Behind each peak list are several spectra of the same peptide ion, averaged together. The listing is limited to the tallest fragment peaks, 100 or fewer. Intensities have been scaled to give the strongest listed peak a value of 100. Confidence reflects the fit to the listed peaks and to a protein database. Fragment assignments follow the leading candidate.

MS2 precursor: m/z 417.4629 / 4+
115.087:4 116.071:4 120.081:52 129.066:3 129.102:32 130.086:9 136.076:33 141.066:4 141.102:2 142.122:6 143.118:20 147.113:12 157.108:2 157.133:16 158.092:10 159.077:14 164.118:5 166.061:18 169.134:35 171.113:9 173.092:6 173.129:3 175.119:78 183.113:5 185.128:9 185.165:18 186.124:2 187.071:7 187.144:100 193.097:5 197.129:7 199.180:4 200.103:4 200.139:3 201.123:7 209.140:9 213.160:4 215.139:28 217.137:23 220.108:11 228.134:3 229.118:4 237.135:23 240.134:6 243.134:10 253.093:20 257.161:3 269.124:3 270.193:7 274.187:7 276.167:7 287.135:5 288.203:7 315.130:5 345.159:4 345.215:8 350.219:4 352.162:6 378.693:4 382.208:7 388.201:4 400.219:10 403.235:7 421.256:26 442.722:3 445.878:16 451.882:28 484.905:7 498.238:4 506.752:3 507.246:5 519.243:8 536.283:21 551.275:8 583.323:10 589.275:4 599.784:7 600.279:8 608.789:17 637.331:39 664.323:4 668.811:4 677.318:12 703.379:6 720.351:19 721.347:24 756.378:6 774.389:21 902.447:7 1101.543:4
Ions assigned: 175.12 -> y1 | 274.19 -> y2 | 421.26 -> y3 | 536.28 -> y4 | 774.39 -> y6 | 902.45 -> y7 | 1101.54 -> y9 | 551.28 -> y9(2+) | 608.79 -> y10(2+) | 677.32 -> y11(2+) | 451.88 -> y11(3+) | 484.91 -> y12(3+) | 215.14 -> b2 | 637.33 -> b6 | 157.11 -> y1-H2O | 158.09 -> y1-NH3 | 257.16 -> y2-NH3 | 756.38 -> y6-H2O | 378.69 -> y6-H2O(2+) | 442.72 -> y7-H2O(2+) | 599.78 -> y10-H2O(2+) | 600.28 -> y10-NH3(2+) | 668.81 -> y11-NH3(2+) | 197.13 -> b2-H2O | 506.75 -> b9-H2O(2+) | 507.25 -> b9-NH3(2+) | 187.14 -> a2 | 159.08 -> internal-DA-CO | 185.17 -> internal-LV-CO | 187.07 -> internal-DA | 200.10 -> internal-AQ | 209.14 -> internal-VH-CO | 213.16 -> internal-LV | 237.14 -> internal-VH | 253.09 -> internal-HD | 315.13 -> internal-DAQ | 350.22 -> internal-LVH | 352.16 -> internal-VHD | 120.08 -> F immonium
Rank 1: TLVHDAQQHTDFVR
Estimated confidence: 0.99
Modified residues: none; Elemental formula: C72H111N23O23; Calculated monoisotopic mass: 1665.8223 Da; Bond coverage: 11 of 13; Protein: Probable pyridine nucleotide-disulfide oxidoreductase RclA (rclA, P77212); Location: 53-66; Order taken from the database: T1-L2, H9-T10

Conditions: Sample source (organism): Escherichia coli. Fragmented by HCD.